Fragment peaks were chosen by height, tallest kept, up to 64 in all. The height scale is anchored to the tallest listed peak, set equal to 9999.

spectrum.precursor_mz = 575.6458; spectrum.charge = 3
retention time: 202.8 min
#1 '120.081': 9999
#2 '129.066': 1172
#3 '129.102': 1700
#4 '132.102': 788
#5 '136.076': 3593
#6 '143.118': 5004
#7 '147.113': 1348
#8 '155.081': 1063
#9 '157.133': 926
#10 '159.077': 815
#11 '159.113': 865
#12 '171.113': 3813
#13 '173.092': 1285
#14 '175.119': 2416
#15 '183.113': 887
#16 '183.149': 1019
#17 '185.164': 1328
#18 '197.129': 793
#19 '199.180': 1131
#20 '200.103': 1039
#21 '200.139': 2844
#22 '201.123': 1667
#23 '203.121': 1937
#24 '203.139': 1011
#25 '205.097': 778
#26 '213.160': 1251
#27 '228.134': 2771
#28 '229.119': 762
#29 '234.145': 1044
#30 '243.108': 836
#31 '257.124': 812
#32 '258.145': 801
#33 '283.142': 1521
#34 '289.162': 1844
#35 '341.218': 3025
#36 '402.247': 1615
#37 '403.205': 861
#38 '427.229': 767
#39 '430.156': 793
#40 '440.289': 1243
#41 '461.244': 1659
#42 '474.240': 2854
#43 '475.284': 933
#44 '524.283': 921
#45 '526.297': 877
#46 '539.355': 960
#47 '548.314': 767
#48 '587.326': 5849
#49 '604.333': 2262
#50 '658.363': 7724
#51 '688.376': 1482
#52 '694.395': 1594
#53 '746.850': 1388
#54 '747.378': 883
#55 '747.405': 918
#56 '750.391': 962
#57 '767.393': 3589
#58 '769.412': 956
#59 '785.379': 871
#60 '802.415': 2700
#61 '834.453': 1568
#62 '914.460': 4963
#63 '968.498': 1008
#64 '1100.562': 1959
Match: AVLGGGAVSVFYEQLSK [secure, 99%]
Calculated mass: 1723.9145 Da | Cleavages seen: 10 of 16 | Measured neutral mass: 1723.916 Da | Residues the ladder does not order: A1-V2, L3-G4, G5-A7, S9-V10, Q14-L15
Assigned peaks: imm F (120.081), y1-H2O (129.102), imm Y (136.076), a2 (143.118), y1 (147.113), b2 (171.113), int LGG (228.134), y2 (234.145), int GGGA (243.108), int AVS (258.145), b4 (341.218), y4 (475.284), b7 (526.297), y5 (604.333), y6 (767.393), y7 (914.460), y9 (1100.562)

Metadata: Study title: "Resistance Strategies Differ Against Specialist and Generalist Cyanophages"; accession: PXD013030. Recorded for this sample: organism: Synechococcus; treatment: cyanophage infection. Digestion enzyme: trypsin. Data were collected with HCD fragmentation on Q Exactive.